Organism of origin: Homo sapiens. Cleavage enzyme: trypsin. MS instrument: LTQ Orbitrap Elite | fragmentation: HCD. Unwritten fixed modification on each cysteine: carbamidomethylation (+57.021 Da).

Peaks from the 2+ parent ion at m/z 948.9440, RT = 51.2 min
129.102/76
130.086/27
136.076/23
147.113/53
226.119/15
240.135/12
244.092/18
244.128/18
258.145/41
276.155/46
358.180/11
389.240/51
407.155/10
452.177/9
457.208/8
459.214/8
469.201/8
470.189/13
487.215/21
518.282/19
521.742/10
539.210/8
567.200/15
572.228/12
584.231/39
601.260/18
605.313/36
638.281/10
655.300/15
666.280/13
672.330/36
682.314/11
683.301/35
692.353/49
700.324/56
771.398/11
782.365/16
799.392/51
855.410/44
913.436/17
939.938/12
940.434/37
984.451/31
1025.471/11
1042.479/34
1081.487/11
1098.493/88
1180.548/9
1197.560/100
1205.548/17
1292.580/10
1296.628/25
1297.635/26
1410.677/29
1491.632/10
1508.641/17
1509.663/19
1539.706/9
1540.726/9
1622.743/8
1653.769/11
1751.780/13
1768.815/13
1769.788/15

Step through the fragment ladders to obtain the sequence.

Precursor m/z 948.9440, charge 2+, neutral mass 1895.873 Da.

y series, read from the C-terminus, beginning at water plus a proton (19.018):
y1 147.113: +128.095 = K
y2 276.155: +129.042 = E
y3 389.240: +113.085 = L/I
y4 518.282: +129.042 = E
y5 605.313: +87.031 = S
y6 692.353: +87.040 = S
y7 855.410: +163.057 = Y
y8 984.451: +129.041 = E
y9 1098.493: +114.042 = N
y10 1197.560: +99.067 = V
y11 1296.628: +99.068 = V
y12 1410.677: +114.049 = N
y13 1539.706: +129.029 = E
Delta (MH+ - last y): 357.17 = an unresolved gap

We read the b series from the N-terminus, starting from a proton (1.007):
b2 244.128: +243.121 = a gap consistent with D + K, or G + W, or R + S
b4 487.215: +243.087 = a gap consistent with D + Q, or E + N, or G + W
b5 601.260: +114.045 = N
b6 700.324: +99.064 = V
b7 799.392: +99.068 = V
b8 913.436: +114.044 = N
b9 1042.479: +129.043 = E
b10 1205.548: +163.069 = Y
b11 1292.580: +87.032 = S
b13 1508.641: +216.061 = a gap consistent with D + T, or E + S
Mass difference, last b ion to MH+ minus H2O: 370.23 = an unresolved gap

Across the two ladders, b 244.128 to the complement of y 1539.706: 114.05 = N

Together the steps give <gap 243.121>NENVVNEYSSELEK, with each open stretch written as its mass. Any L could be I.

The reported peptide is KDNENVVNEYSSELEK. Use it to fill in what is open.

243.121: KD, 243.122 by calculation
Calculated mass 1895.875 Da; observed 1895.873 Da.

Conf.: 99%
Peak assignments: 147.11: y_1+, 276.16: y_2+, 389.24: y_3+, 518.28: y_4+, 605.31: y_5+, 692.35: y_6+, 855.41: y_7+, 984.45: y_8+, 1098.49: y_9+, 1197.56: y_10+, 1296.63: y_11+, 1410.68: y_12+, 1539.71: y_13+, 1653.77: y_14+, 244.13: b_2+, 487.22: b_4+, 601.26: b_5+, 700.32: b_6+, 799.39: b_7+, 913.44: b_8+, 1042.48: b_9+, 521.74: b_9++, 1205.55: b_10+, 1292.58: b_11+, 1508.64: b_13+, 129.10: y_1-H2O+, 130.09: y_1-NH3+, 258.15: y_2-H2O+, 1180.55: y_10-NH3+, 226.12: b_2-H2O+, 469.20: b_4-H2O+, 470.19: b_4-NH3+, 584.23: b_5-NH3+, 682.31: b_6-H2O+, 683.30: b_6-NH3+, 782.37: b_7-NH3+, 638.28: b_11-NH3++, 1491.63: b_13-NH3+, 672.33: a_6+, 771.40: a_7+, 939.94: parent-H2O++, 940.43: parent-NH3++, 244.09: int(NE), 407.16: int(NEY), 136.08: immonium Y, 1297.64: y_11+ M+1